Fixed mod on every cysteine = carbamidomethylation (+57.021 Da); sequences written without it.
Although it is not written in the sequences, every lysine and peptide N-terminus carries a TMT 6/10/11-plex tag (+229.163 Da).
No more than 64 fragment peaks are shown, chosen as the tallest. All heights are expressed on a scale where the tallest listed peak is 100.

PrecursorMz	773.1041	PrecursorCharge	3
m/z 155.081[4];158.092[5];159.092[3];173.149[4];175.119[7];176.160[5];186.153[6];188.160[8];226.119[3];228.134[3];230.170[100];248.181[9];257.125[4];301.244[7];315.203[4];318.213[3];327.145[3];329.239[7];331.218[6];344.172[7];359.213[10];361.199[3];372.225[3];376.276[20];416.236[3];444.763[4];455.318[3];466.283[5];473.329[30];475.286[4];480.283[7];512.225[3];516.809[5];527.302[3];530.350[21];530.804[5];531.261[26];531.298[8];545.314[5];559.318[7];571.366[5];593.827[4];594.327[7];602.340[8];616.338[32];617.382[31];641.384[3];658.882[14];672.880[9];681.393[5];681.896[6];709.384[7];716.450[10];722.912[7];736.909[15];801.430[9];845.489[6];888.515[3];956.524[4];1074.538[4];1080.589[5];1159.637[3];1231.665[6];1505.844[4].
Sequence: EGDKATGNLQEVSGPK
ID confidence: 0.99
Modifications: only the fixed ones
Monoisotopic mass: 2316.2894 Da
Mass error: +0.5 ppm
Matched intensity: 65%
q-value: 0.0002
From protein: Oxidation resistance protein 1 (Oxr1, Q4V8B0)
Position in protein: 416-431
Stretches of unproven order: none
Peaks accounted for:
- cleaved tag, 230.170
- b8++, 616.338
- y4, 617.382
- y2, 473.329
- b3, 531.261
- y3, 530.350
- y1, 376.276
- b10++, 736.909
- y5, 716.450
- b1, 359.213
- b11++, 801.430
- b9++, 672.880
- b5++, 480.283
- b7++, 559.318
- y6, 845.489
- a1, 331.218
- b8, 1231.665
- b6++, 530.804
- y7-NH3, 956.524
- b4++, 444.763
- GP internal, 155.081
- b2, 416.236
- y2-H2O, 455.318
- NL internal, 228.134
- b4, 888.515

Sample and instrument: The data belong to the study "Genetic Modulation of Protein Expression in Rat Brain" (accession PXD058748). The sample originates from Rattus norvegicus. Conditions of this sample: material: whole brain. The digest was prepared with trypsin. The spectra come from Orbitrap Fusion, and fragmentation was by HCD.